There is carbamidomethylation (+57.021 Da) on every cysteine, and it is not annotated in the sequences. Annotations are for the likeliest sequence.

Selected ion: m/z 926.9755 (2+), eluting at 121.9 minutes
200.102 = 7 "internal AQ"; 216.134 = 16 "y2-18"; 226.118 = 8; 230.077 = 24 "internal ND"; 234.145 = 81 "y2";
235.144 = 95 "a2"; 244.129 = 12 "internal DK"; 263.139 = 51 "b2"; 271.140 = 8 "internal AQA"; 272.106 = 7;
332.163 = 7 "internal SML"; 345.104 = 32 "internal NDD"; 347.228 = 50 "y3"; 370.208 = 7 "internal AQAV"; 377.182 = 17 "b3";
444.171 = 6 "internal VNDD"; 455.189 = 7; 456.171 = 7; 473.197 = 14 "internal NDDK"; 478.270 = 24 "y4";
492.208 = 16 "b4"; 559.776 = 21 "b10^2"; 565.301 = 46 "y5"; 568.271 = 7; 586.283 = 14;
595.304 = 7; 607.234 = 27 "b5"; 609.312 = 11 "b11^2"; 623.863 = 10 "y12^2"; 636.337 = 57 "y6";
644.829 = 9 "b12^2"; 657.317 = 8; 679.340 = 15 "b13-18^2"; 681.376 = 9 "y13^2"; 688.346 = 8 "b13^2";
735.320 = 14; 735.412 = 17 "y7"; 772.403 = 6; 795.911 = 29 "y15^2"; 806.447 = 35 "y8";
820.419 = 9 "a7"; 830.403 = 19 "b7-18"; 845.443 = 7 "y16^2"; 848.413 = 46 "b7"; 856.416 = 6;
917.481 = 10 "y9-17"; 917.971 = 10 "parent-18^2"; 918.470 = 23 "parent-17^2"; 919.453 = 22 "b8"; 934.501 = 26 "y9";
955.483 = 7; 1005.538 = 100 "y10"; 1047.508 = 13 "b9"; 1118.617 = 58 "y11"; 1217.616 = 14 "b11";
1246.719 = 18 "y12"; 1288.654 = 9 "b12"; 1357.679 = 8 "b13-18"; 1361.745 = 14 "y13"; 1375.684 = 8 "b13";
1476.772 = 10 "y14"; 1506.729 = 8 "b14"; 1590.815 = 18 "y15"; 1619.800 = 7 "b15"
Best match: YVNDDKIAQAVASMLSK - 99%
PTMs: none | Molecular formula: C80H133N21O27S | Mass error: -1.9 ppm | Bonds covered: 15 of 16 | Protein: Oligopeptide/dipeptide ABC transporter, periplasmic substrate-binding protein (SPO3774, Q5LLZ1) | Position in protein: 366-382 | Neutral mass: 1851.936 Da

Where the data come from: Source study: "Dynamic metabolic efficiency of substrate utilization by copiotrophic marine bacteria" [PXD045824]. Organisms in this study: Alteromonas macleodii and Ruegeria pomeroyi DSS-3. Experimental condition: strain: DSS-3; material: cells; medium: acetate. Proteins were subjected to digestion with trypsin. The instrument was Orbitrap Fusion.